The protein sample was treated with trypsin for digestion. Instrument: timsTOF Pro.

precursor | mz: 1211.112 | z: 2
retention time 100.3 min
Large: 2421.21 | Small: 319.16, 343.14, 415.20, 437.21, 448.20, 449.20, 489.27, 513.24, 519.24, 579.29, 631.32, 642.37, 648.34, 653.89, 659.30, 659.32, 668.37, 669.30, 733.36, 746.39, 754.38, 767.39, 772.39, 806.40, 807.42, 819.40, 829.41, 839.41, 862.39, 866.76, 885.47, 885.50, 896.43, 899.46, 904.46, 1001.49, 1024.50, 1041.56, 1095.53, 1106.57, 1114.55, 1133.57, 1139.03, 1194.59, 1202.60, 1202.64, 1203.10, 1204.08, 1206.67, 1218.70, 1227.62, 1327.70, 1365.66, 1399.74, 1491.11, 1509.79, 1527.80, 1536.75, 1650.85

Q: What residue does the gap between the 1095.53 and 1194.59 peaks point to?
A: The residue mass of valine (V) is 99.07, which matches the gap of 99.06.

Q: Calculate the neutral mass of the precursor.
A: 2420.209 Da, where the mass equals 2 times (m/z − 1.00728).

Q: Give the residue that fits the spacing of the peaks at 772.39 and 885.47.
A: Peak-to-peak difference 113.08; matches leucine or isoleucine (L/I), residue mass 113.08.

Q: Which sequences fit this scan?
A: DPEGLFLLDNIVAQYTIAEDGK (99%)

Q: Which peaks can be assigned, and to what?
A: 319.16: y3 +DGK, 448.20: y4 +E, 519.24: y5 +A, 733.36: y7 +TI, 896.43: y8 +Y, 1024.50: y9 +Q, 1095.53: y10 +A, 1194.59: y11 +V, 1536.75: y14 +DNI, 659.30: b6, 772.39: b7 +L, 885.47: b8 +L, 1114.55: b10 +DN, 1227.62: b11 +I, 754.38: b7-H2O, 1202.60: prec-NH3²⁺, 2421.21: prec, 489.27: int(FLLD)

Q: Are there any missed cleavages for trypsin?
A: Count: 0.

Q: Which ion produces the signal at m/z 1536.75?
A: m/z 1536.75 is identified as y14, representing the last 14 residues (DNIVAQYTIAEDGK), charge 1+.